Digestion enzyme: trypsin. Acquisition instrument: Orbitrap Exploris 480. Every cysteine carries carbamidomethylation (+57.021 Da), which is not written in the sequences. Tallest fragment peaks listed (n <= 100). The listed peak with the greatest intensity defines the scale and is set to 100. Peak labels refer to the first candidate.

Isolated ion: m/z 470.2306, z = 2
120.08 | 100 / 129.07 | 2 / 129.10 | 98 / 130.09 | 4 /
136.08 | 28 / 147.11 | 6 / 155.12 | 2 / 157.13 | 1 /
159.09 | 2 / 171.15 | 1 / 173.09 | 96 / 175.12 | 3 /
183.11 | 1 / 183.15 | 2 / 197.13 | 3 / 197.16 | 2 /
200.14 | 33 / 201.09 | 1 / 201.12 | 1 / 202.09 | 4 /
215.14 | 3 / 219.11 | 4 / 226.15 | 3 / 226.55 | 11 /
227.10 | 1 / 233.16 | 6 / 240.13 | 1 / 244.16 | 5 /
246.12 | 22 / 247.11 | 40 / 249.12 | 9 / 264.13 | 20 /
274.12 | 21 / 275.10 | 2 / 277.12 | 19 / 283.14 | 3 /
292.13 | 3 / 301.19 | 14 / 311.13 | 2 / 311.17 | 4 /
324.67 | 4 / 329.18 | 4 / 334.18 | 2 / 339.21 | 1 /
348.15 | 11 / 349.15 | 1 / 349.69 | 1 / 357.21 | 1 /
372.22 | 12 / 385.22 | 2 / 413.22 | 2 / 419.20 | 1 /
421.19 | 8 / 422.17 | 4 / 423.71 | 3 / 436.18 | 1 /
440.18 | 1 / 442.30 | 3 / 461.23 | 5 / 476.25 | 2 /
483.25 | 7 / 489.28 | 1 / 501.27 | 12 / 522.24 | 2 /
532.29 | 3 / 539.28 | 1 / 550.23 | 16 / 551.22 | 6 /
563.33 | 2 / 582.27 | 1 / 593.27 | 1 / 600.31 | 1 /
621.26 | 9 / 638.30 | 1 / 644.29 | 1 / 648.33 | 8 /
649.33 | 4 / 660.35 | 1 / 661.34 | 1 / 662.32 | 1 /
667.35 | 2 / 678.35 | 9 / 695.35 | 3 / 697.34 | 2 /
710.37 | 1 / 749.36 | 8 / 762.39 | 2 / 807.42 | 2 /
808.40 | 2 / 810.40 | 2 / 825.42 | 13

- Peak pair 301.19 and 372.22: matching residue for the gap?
  Difference 71.03, in line with alanine (A) (residue mass 71.04).

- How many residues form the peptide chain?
  8 amino acid residues.

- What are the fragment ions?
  {"173.09": "y2", "301.19": "y3", "372.22": "y4", "501.27": "y5", "648.33": "y6", "324.67": "y6++", "292.13": "b2", "483.25": "y5-H2O", "274.12": "b2-H2O", "275.10": "b2-NH3", "421.19": "b3-H2O", "422.17": "b3-NH3", "550.23": "b4-H2O", "621.26": "b5-H2O", "749.36": "b6-H2O", "423.71": "b7-H2O++", "264.13": "a2", "461.23": "precursor-H2O++", "200.14": "int. AK", "201.09": "int. EA", "226.15": "int. KP", "249.12": "int. FE-CO", "277.12": "int. FE", "311.17": "int. EAK-H2O", "329.18": "int. EAK", "348.15": "int. FEA", "440.18": "int. YFE", "476.25": "int. FEAK", "120.08": "immonium F", "136.08": "immonium Y"}

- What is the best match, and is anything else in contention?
  QYFEAKPG [0.99]

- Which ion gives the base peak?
  The ion immonium F gives the peak at m/z 120.08; it corresponds to the immonium ion of phenylalanine.